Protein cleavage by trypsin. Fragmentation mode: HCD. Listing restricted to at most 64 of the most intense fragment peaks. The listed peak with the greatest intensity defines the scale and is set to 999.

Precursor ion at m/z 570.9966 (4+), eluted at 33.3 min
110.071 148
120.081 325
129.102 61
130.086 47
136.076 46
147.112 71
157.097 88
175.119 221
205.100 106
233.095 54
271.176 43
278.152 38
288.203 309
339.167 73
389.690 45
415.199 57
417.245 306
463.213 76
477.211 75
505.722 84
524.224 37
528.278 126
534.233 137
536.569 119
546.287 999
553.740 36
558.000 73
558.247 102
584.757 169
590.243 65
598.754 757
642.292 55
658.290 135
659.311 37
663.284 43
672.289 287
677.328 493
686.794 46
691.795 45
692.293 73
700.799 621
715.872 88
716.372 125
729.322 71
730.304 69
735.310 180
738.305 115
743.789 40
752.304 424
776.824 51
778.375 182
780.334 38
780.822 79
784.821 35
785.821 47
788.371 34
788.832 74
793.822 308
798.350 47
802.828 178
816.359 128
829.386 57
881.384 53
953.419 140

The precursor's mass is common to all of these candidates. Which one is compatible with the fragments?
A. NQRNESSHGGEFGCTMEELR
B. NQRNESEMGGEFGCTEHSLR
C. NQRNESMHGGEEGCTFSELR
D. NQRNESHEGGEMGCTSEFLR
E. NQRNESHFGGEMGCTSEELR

Candidate A.

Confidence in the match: confident
Peaks accounted for:
y(4)	546.29
b(11)++	598.75
b(13)++	700.80
y(5)	677.33
b(14)++	752.30
imm F	120.08
y(2)	288.20
b(15)-H2O++	793.82
y(3)	417.25
b(12)++	672.29
y(1)	175.12
y(6)	778.38
b(15)++	802.83
imm H	110.07
b(8)	953.42
b(10)++	534.23
b(7)	816.36
y(4)-H2O	528.28
int(TM-CO)	205.10
b(9)++	505.72
b(8)++	477.21
b(13)-NH3++	692.29
y(5)++	339.17
b(6)	729.32
y(16)+++	590.24
b(5)	642.29
int(TM)	233.10
y(7)	881.38
y(14)++	776.82
b(7)-H2O	798.35
b(13)-H2O++	691.80
y(6)++	389.69
y(2)-NH3	271.18
b(12)-H2O++	663.28
b(14)-NH3++	743.79
y(5)-H2O	659.31